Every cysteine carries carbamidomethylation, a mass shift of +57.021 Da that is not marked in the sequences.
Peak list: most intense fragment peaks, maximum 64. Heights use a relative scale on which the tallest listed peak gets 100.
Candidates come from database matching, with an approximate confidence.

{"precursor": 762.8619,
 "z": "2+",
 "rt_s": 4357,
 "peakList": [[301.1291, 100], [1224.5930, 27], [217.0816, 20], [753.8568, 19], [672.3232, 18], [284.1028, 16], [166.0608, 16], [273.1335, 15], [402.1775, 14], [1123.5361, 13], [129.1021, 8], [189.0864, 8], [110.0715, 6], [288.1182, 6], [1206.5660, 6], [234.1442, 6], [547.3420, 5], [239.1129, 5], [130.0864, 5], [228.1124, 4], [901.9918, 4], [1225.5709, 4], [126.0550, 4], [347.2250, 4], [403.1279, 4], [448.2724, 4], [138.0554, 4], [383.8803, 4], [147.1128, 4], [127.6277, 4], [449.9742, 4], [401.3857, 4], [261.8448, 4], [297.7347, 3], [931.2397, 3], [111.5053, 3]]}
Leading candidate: YHTSSTADDVTSLK [90%]
Modified residues: none; Formula: C64H101N17O26; Calculated mass: 1523.7104 Da; Precursor error: -0.7 ppm; Matched intensity: 71%; Backbone bonds with an ion: 6 of 13; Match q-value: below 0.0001; Observed mass: 1523.709 Da; Residues whose order the peaks leave open: Y1-H2, S4-D9, S12-L13
Peak annotations: [(301.1291, "b2"), (1224.5930, "y12"), (753.8568, "precursor-H2O²⁺"), (672.3232, "y13-H2O²⁺"), (273.1335, "a2"), (402.1775, "b3"), (1123.5361, "y11"), (129.1021, "y1-H2O"), (189.0864, "TS internal"), (110.0715, "imm. H"), (288.1182, "TAD internal"), (1206.5660, "y12-H2O"), (547.3420, "y5"), (239.1129, "HT internal"), (130.0864, "y1-NH3"), (347.2250, "y3"), (448.2724, "y4"), (147.1128, "y1")]

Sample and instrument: Sample source (organism): Trichoplax sp. H2. The sample: material: whole animals. The protein sample was treated with trypsin for digestion. Mass spectrometer: Q Exactive. Fragmentation method: HCD.